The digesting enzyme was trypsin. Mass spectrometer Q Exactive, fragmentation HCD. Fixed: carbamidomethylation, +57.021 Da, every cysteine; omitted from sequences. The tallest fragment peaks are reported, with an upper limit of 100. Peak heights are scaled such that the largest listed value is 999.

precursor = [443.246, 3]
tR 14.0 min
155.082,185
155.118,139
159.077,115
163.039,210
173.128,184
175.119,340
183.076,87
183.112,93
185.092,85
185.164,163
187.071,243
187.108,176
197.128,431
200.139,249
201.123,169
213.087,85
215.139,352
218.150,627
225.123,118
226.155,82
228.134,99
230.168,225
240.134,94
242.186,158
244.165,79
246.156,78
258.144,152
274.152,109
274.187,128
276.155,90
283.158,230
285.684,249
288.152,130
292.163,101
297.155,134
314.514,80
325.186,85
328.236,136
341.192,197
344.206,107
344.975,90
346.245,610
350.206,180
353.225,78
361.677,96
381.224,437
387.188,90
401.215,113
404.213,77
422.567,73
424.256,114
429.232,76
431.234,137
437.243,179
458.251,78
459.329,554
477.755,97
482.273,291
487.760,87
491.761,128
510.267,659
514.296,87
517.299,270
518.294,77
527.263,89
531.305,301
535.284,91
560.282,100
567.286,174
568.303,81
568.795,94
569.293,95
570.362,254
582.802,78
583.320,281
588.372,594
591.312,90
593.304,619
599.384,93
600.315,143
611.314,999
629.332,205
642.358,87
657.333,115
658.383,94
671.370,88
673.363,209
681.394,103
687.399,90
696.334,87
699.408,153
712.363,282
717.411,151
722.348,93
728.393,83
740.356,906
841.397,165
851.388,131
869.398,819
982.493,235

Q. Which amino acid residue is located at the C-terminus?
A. K = lysine.

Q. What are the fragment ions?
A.
ion	m/z
y2	218.150
y3	346.245
y4	459.329
y4++	230.168
y5	588.372
y6	717.411
b2	225.123
b3	381.224
b4	510.267
b5	611.314
b6	740.356
b7	869.398
b10++	591.312
y2-H2O	200.139
y2-NH3	201.123
y3-H2O	328.236
y5-H2O	570.362
y5-H2O++	285.684
y6-H2O	699.408
y6-H2O++	350.206
b5-H2O	593.304
b5-H2O++	297.155
b6-H2O	722.348
b6-H2O++	361.677
b7-H2O	851.388
b10-NH3++	582.802
a2	197.128
a4	482.273
a5	583.320
a6	712.363
prec-H2O+++	437.243
int(IK)	242.186

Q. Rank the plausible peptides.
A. [Gln->pyro-Glu]-QLRETEEIKAK (very high)